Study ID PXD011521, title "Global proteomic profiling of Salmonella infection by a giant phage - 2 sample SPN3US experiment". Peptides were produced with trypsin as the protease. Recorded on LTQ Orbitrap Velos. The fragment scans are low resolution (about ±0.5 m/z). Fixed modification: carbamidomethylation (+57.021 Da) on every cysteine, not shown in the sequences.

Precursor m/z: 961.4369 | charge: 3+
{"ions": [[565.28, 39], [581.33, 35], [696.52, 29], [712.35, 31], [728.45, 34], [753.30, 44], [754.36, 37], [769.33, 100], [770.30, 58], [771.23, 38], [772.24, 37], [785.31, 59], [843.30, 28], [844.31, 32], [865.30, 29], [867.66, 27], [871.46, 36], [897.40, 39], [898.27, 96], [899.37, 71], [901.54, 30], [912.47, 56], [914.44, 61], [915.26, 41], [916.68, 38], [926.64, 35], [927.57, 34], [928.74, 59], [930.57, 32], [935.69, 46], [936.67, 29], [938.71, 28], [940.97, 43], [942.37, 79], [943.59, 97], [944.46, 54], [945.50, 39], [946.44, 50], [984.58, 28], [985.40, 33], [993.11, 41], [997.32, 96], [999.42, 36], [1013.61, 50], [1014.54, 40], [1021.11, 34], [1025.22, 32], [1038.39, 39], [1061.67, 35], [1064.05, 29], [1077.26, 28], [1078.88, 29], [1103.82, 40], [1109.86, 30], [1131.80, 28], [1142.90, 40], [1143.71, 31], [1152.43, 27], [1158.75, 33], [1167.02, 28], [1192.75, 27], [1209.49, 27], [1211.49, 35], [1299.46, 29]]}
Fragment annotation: 565.28 = y4; 712.35 = y5 +M(ox); 769.33 = y6 +G; 898.27 = y7 +E; 997.32 = y8 +V; 1211.49 = y10 +DV; 785.31 = y13(2+) +DEL; 1142.90 = y20(2+); 1299.46 = y23(2+) +ITV; 728.45 = b7; 843.30 = b8 +D; 943.59 = b18(2+); 993.11 = b19(2+) +V; 770.30 = y6 M+1; 899.37 = y7 M+1
Candidate: EGVITVEDGTGLE(me)DELDVVEGM(ox)QFDR
Confidence: less likely
Not ruled out: EGVITVEDGTGLEDE(me)LDVVEGM(ox)QFDR (less likely); EGVITVE(me)DGTGLEDELDVVEGM(ox)QFDR (less likely); EGVITVEDGTGLED(me)ELDVVEGM(ox)QFDR (less likely)